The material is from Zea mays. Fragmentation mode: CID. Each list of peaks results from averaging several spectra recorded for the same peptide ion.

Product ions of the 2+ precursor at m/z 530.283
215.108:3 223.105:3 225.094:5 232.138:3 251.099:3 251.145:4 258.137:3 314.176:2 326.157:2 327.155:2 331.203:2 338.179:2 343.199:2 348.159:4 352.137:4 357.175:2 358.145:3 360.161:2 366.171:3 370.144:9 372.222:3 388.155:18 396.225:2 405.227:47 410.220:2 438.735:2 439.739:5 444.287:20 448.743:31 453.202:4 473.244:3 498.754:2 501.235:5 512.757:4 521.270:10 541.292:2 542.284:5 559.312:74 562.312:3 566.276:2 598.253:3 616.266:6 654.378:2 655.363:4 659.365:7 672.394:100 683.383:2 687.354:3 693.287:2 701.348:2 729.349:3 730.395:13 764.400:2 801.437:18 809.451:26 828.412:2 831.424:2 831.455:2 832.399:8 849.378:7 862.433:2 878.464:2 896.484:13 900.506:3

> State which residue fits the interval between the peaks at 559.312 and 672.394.
Gap: 113.082 | Match: leucine or isoleucine (L/I) | Residue mass: 113.084

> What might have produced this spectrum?
- YSHLDIVGR | almost certain

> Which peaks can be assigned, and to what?
672.39	y6
559.31	y5
405.23	y7 2+
448.74	y8 2+
809.45	y7
444.29	y4
388.16	b3
896.48	y8
521.27	precursor-H2O 2+
370.14	b3-H2O
616.27	b5
225.09	internal SH
439.74	y8-H2O 2+
542.28	y5-NH3
501.24	b4
251.15	internal HL
453.20	internal SHLD
655.36	y6-NH3
251.10	b2
729.35	b6
223.11	a2
366.17	internal HLD
215.11	y2-NH3
232.14	y2
473.24	a4
598.25	b5-H2O
360.16	a3
314.18	y3-NH3
654.38	y6-H2O
331.20	y3
878.46	y8-H2O
338.18	internal SHL
701.35	a6
828.41	b7
396.23	y7-H2O 2+

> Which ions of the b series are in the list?
b2, b3, b4, b5, b6 and b7.

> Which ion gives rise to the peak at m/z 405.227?
m/z 405.227: y7 2+, the last 7 residues (HLDIVGR), charge 2+.

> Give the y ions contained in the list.
y2, y3, y4, y5, y6, y7 and y8.